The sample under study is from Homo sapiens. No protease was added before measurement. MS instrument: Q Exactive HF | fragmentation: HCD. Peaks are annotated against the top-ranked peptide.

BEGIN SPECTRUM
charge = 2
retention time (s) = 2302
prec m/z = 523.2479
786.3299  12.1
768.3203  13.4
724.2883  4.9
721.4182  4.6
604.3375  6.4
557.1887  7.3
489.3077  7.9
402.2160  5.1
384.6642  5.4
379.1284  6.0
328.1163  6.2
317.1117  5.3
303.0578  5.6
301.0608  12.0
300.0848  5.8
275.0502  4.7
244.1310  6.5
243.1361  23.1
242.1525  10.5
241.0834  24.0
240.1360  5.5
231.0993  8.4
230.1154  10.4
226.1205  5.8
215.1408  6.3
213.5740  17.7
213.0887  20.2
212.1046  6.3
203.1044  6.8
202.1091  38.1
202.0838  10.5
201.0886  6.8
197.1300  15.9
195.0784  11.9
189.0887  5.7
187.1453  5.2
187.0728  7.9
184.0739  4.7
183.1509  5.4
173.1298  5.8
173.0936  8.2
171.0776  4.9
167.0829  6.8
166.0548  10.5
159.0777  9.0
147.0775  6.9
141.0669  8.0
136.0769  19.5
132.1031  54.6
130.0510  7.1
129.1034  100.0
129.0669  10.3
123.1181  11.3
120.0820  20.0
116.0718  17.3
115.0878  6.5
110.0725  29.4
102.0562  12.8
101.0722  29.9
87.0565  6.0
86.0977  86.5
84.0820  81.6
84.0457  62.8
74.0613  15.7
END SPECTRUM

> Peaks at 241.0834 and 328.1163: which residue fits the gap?
The two peaks differ by 87.0329; this matches serine (S), residue mass 87.0320.

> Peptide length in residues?
The peptide is 9 residues long.

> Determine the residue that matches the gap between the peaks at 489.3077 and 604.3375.
Gap 115.0298: aspartate (D), residue mass 115.0269.

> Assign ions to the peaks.
y1 at 132.1031; y4 at 489.3077; y5 at 604.3375; b2 at 241.0834; b3 at 328.1163; b5 at 557.1887; b7 at 786.3299; y2-H2O at 242.1525; y2-NH3 at 243.1361; b7-H2O at 768.3203; b7-H2O^2 at 384.6642; a1 at 84.0457; a2 at 213.0887; SND internal at 317.1117; imm T at 74.0613; imm K-NH3 at 84.0820; imm L/I at 86.0977; imm N at 87.0565; imm Q at 101.0722; imm E at 102.0562

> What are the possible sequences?
(-17.03)-QESNDKTQL
Match probability: 99%

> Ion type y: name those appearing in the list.
y1, y4 and y5.

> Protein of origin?
Anaphase-promoting complex subunit 1 (ANAPC1, Q9H1A4), residues 458 to 466.